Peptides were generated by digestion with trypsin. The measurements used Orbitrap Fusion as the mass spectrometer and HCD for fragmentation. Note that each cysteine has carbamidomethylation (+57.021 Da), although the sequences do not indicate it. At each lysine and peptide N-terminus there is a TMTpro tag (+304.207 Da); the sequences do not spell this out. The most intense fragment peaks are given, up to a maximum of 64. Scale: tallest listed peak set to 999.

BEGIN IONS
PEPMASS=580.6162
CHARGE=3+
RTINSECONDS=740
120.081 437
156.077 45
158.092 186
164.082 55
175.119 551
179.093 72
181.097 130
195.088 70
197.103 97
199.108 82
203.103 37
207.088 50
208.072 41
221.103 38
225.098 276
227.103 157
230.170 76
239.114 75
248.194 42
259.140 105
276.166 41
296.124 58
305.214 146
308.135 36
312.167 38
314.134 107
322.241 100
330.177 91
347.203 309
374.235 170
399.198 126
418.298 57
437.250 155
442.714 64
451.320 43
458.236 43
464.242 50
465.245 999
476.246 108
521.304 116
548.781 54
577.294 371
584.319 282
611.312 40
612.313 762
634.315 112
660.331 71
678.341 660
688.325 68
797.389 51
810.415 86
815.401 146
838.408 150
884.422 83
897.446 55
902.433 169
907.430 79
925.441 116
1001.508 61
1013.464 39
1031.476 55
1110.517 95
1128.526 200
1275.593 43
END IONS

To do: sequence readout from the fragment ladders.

The precursor ion (m/z 580.6162, charge 3+) has a neutral mass of 1738.827 Da.

y series read C-terminus first; origin at water plus a proton (19.018):
y1 175.119: +156.101 = R
y2 276.166: +101.047 = T
y3 347.203: +71.037 = A
y4 476.246: +129.043 = E
y5 577.294: +101.048 = T
y6 678.341: +101.047 = T
y7 815.401: +137.060 = H
y8 902.433: +87.032 = S
y9 1031.476: +129.043 = E
y10 1128.526: +97.050 = P
y11 1275.593: +147.067 = F
From the end of the y ladder to the whole peptide (MH+): 464.24 = C(+57.02) with the terminal +304.21

b ladder as read from the N-terminus, with a proton (1.007) as the base:
b1 465.245: +464.238 = C(+57.02) with the terminal +304.21
b2 612.313: +147.068 = F
b4 838.408: +226.095 = possibly E + P (order not shown)
b5 925.441: +87.033 = S

Assigned peptide CFPESHTTEATR, theoretical mass 1738.827 Da.

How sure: near certain, 99%
Fragment assignments: y1 (175.119), y2 (276.166), y3 (347.203), y4 (476.246), y5 (577.294), y6 (678.341), y7 (815.401), y8 (902.433), y9 (1031.476), y10 (1128.526), y11 (1275.593), b1 (465.245), b2 (612.313), b4 (838.408), b5 (925.441), y1-NH3 (158.092), y2-NH3 (259.140), y3-NH3 (330.177), y4-H2O (458.236), y6-H2O (660.331), y7-H2O (797.389), y7-H2O++ (399.198), y8-H2O (884.422), y8-H2O++ (442.714), y9-H2O (1013.464), y10-H2O (1110.517), b5-H2O (907.430), a1 (437.250), a2 (584.319), a4 (810.415), a5 (897.446), int(SH-CO) (197.103), int(PE-CO) (199.108), int(TT) (203.103), int(SH-H2O) (207.088), int(HT-H2O) (221.103), int(SH) (225.098), int(PE) (227.103), int(HT) (239.114), int(PES-H2O) (296.124), int(PES) (314.134), F immonium (120.081), intact tag (305.214)